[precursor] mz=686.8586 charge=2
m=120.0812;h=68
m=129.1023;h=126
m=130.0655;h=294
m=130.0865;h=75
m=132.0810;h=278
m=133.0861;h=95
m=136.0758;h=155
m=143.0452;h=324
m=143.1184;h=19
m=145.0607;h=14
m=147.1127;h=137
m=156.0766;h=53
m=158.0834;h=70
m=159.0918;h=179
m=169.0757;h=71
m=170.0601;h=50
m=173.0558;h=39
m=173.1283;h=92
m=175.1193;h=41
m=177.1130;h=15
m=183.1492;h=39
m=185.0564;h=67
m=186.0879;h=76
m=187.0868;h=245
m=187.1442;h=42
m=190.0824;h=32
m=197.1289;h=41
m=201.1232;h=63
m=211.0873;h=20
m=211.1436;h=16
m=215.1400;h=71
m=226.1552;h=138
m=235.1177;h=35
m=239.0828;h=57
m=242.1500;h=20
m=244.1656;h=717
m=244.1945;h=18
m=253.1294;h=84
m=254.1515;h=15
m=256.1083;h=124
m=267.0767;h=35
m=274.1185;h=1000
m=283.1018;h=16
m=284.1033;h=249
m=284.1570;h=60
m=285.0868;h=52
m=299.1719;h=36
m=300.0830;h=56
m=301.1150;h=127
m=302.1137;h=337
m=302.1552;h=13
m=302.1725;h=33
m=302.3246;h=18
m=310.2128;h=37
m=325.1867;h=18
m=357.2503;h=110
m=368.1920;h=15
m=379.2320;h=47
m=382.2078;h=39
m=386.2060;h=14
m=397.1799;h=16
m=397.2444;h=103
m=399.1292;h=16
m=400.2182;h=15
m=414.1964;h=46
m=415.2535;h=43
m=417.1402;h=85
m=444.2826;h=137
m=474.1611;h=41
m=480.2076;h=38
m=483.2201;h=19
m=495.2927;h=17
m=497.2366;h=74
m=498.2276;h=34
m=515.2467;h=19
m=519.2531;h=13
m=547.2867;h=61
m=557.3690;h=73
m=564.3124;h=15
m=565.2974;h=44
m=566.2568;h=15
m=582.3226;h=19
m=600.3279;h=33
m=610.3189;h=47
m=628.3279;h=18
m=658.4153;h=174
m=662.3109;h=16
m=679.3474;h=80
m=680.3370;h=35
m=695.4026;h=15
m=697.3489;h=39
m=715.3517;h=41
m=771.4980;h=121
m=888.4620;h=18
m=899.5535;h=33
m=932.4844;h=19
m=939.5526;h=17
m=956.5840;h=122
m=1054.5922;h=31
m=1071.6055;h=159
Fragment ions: 147.1127 y1+, 244.1656 y2+, 357.2503 y3+, 444.2826 y4+, 557.3690 y5+, 658.4153 y6+, 771.4980 y7+, 899.5535 y8+, 956.5840 y9+, 1071.6055 y10+, 302.1137 b2+, 417.1402 b3+, 474.1611 b4+, 129.1023 y1-H2O+, 130.0865 y1-NH3+, 226.1552 y2-H2O+, 939.5526 y9-NH3+, 284.1033 b2-H2O+, 399.1292 b3-H2O+, 274.1185 a2+, 145.0607 internal DG-CO, 173.0558 internal DG, 173.1283 internal LS-CO, 183.1492 internal LP-CO, 186.0879 internal GQ, 187.1442 internal LT-CO, 197.1289 internal LT-H2O, 201.1232 internal LS, 211.1436 internal LP, 215.1400 internal LT, 242.1500 internal QL, 299.1719 internal GQL, 301.1150 internal DGQ, 302.1725 internal TLS, 400.2182 internal GQLT, 414.1964 internal DGQL, 415.2535 internal LTLS, 159.0918 imm(W)
Rank 1: DWDGQLTLSLPK, probability 0.99
Monoisotopic mass: 1371.7034 Da
Error: -0.6 ppm
Explained intensity: 58%
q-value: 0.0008
Neutral mass: 1371.703 Da
Specificity: one end was not made by the enzyme
Order taken from the database: D1-W2

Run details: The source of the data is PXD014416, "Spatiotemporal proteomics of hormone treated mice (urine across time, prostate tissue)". The sample derives from Mus musculus. Conditions of this sample: material: prostate; treatment: untreated; time: 8 weeks. The peptides result from digestion with trypsin. Precursors were fragmented using HCD; instrument: Q Exactive.